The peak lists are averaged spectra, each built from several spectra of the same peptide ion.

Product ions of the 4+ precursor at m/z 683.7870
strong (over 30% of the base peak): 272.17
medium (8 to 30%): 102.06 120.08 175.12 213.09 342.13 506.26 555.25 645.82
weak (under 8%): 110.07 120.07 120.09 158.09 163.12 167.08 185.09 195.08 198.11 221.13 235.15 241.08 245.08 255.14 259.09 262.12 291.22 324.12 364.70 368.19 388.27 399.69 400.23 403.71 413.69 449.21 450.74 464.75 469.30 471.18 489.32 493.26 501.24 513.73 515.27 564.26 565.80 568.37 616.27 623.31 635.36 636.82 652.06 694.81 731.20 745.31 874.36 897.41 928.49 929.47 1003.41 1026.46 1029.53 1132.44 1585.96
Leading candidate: (itraq4)-RVS(ph)VC(cam)AETFNPDEEEEDNDPR
Confidence: confident
Mods: an iTRAQ 4-plex tag on the N-terminus, phosphorylation on S3 and carbamidomethylation on C5; Cleavages seen: 13 of 20; Protein match: cAMP-dependent protein kinase type II-alpha regulatory subunit (Prkar2a, P12367); Position in protein: 94-114; Species: Mus musculus
Ions assigned: {"102.06": "imm. E", "120.08": "imm. F", "158.09": "y1-NH3", "175.12": "y1", "185.09": "PD-CO internal", "213.09": "PD internal", "235.15": "b3-H3PO4++", "241.08": "EE-H2O internal", "245.08": "DE internal", "255.14": "y2-NH3", "259.09": "EE internal", "262.12": "FN internal", "272.17": "y2", "324.12": "PDE-H2O internal", "342.13": "PDE internal", "364.70": "b5-H3PO4++", "400.23": "b6-H3PO4++", "413.69": "b5++", "449.21": "b6++", "464.75": "b7-H3PO4++", "469.30": "b3-H3PO4", "471.18": "PDEE internal", "501.24": "y4", "513.73": "b7++", "515.27": "b8-H3PO4++", "555.25": "b8-H2O++", "564.26": "b8++", "568.37": "b4-H3PO4", "616.27": "y5", "645.82": "b10-H3PO4++", "694.81": "b10++", "745.31": "y6", "874.36": "y7", "897.41": "b6", "928.49": "b7-H3PO4", "929.47": "b7-H3PO4 isotope", "1003.41": "y8", "1026.46": "b7", "1029.53": "b8-H3PO4", "1132.44": "y9"}

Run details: The sample originates from Mus musculus. Note that fragmentation was by HCD.